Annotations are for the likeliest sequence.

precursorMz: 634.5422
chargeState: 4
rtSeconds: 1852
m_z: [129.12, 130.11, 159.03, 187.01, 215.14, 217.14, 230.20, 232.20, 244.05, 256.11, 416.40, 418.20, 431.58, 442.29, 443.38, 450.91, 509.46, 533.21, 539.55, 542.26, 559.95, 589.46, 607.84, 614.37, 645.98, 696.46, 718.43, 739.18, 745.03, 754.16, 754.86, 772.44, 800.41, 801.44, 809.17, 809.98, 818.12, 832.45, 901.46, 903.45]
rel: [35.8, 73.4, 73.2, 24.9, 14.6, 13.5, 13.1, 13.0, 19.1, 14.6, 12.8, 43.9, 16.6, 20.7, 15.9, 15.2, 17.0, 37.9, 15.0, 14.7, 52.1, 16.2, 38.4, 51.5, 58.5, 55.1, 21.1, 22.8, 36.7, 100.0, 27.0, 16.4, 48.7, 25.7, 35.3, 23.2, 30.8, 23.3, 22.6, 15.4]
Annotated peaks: 159.03 is imm(W), 215.14 is y2-NH3, 230.20 is b2, 232.20 is y2, 418.20 is y3, 509.46 is y9++, 533.21 is y4, 559.95 is y10++, 614.37 is b6, 645.98 is y12++, 696.46 is y13++, 718.43 is y6, 754.16 is y14++, 772.44 is a7, 800.41 is b7, 801.44 is b7 iso1, 818.12 is y15++, 832.45 is y7, 901.46 is b8, 903.45 is y8
First choice: KTEPSAWTQDTGDTNANGKDWGR 99%
PTMs: none; Precursor error: -1.0 ppm; Cleavages seen: 15 of 22; Protein: Protein LYRIC (Mtdh, Q80WJ7); Species: Mus musculus; Precursor neutral mass: 2534.140 Da; Order not shown by the fragments: K1-T2, E3-A6, G12-D13, G18-K19, G22-R23

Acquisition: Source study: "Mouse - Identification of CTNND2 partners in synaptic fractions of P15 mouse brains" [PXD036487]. Sample: Mus musculus. Experimental condition: strain: Swiss; material: brain synaptic membrane fraction; time: postnatal day 15. Proteolysis was carried out with trypsin. The instrument was Orbitrap Fusion, and the fragmentation method was HCD. Fragments were measured at unit resolution, so match them within 0.5 m/z.